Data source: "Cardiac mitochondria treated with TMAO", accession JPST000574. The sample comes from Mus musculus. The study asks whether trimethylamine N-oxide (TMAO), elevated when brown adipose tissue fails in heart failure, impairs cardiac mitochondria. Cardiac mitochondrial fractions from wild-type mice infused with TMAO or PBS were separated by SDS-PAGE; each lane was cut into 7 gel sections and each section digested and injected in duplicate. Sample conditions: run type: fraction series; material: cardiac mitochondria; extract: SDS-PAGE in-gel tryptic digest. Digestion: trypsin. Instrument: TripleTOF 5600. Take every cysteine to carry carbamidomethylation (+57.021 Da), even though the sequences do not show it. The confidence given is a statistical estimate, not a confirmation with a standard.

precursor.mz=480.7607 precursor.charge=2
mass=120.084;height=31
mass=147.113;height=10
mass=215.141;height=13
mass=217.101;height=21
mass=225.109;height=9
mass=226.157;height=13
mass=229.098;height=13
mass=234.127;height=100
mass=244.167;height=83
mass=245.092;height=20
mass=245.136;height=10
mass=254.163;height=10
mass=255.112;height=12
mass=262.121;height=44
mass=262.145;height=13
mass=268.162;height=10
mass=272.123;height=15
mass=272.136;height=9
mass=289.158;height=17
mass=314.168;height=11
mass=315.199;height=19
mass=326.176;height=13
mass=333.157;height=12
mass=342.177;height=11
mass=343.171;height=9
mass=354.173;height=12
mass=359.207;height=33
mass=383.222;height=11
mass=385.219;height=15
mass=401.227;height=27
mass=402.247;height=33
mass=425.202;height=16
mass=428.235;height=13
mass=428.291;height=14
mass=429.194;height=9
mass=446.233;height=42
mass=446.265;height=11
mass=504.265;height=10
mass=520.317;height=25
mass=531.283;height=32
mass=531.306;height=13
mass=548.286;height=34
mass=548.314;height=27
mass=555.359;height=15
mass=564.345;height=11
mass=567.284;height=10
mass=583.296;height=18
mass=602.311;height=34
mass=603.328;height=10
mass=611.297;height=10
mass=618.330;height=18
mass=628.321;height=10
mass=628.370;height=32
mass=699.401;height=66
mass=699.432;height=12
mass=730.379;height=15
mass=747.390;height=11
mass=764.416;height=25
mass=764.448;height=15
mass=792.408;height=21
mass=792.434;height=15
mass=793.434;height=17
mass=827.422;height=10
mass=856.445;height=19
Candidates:
* NFAAELAPK | high
Modified residues: none | Formula: C44H69N11O13 | Mass error: -0.8 ppm | Matched intensity: 34% | Protein match: Dehydrogenase/reductase SDR family member 4 (Dhrs4, Q99LB2) | Precursor neutral mass: 959.507 Da | Residues the ladder does not order: N1-F2, A4-E5
Assignments:
y1 147.113
y2 244.167
y3 315.199
y4 428.291
y6 628.370
y7 699.401
b2 262.121
b3 333.157
y2-H2O 226.157
b2-NH3 245.092
b6-H2O 628.321
a2 234.127
int AAE 272.123